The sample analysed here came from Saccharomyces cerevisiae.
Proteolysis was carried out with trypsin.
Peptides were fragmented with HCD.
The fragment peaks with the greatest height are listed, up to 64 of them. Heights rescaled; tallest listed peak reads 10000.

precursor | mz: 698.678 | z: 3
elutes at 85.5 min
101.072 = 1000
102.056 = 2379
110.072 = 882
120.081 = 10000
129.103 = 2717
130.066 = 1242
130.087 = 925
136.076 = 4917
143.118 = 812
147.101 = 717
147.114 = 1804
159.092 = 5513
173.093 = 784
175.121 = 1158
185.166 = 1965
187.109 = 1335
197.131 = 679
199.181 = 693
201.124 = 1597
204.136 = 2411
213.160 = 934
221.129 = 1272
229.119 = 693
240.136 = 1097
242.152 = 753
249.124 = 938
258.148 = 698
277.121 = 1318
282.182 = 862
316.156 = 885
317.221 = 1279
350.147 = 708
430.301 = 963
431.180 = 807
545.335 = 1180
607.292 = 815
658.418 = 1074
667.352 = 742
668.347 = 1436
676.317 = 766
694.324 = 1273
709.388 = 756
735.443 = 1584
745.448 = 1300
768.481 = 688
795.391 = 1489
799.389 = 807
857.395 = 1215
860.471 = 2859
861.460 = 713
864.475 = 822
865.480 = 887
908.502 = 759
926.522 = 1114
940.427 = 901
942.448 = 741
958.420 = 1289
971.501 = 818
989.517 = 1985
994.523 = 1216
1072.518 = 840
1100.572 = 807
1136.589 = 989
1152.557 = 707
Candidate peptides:
  KEYWSYTFEDSLDLLGK	0.99
PTMs: none; Elemental formula: C98H140N20O31; Bonds covered: 14 of 16; Organism: Saccharomyces cerevisiae; Observed mass: 2093.012 Da; Residues the ladder does not order: K1-E2, Y3-W4
Annotated peaks: 147.114 = y1; 204.136 = y2; 317.221 = y3; 430.301 = y4; 545.335 = y5; 658.418 = y6; 745.448 = y7; 860.471 = y8; 989.517 = y9; 1136.589 = y10; 258.148 = b2; 607.292 = b4; 694.324 = b5; 857.395 = b6; 958.420 = b7; 129.103 = y1-18; 130.087 = y1-17; 187.109 = y2-17; 971.501 = y9-18; 240.136 = b2-18; 676.317 = b5-18; 940.427 = b7-18; 201.124 = int(SL); 221.129 = int(TF-28); 229.119 = int(LD); 249.124 = int(TF); 277.121 = int(FE); 431.180 = int(DSLD); 102.056 = immonium E; 120.081 = immonium F; 136.076 = immonium Y; 159.092 = immonium W